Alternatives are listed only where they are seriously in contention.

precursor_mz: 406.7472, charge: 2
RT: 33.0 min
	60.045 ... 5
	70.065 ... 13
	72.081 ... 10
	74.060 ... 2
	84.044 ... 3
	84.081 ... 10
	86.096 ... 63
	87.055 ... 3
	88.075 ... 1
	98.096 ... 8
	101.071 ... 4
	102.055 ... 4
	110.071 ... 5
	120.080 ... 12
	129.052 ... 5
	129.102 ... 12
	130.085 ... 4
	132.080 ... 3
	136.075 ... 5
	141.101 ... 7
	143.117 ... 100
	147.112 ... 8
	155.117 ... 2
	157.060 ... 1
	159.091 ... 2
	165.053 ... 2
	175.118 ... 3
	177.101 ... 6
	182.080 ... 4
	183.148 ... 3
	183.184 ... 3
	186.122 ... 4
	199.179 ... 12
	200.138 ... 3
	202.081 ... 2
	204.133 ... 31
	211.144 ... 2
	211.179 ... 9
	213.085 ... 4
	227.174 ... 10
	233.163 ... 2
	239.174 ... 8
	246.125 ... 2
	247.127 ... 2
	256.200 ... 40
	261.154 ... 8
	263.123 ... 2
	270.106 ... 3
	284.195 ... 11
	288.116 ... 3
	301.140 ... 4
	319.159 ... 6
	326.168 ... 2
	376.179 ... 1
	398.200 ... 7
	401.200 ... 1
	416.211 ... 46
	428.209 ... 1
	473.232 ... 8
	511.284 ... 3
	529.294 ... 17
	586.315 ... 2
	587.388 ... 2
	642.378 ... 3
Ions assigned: 147.112 -> y1 +K, 204.133 -> y2 +G, 319.159 -> y3 +D, 416.211 -> y4 +P, 529.294 -> y5 +I, 642.378 -> y6 +L, 284.195 -> b2 +[Carbamidomethyl]-LL, 129.102 -> y1-18, 130.085 -> y1-17, 186.122 -> y2-18, 398.200 -> y4-18, 511.284 -> y5-18, 143.117 -> a1, 256.200 -> a2, 183.148 -> internal IP-28, 199.179 -> internal LI-28, 211.144 -> internal IP, 213.085 -> internal PD, 227.174 -> internal LI, 270.106 -> internal PDG, 326.168 -> internal IPD, 70.065 -> immonium P, 84.081 -> immonium K-17, 86.096 -> immonium L/I
Call: [Carbamidomethyl]-LLIPDGK
How sure: 0.90
Could also be: n/a
Molecular formula: C37H65N9O11
Calculated mass: 811.4804 Da
Mass error: -0.6 ppm
Share of listed intensity explained: 72%
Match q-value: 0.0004
Observed mass: 811.480 Da

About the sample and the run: The sample: material: lung. The digest was prepared with trypsin. Fragmentation was done with HCD.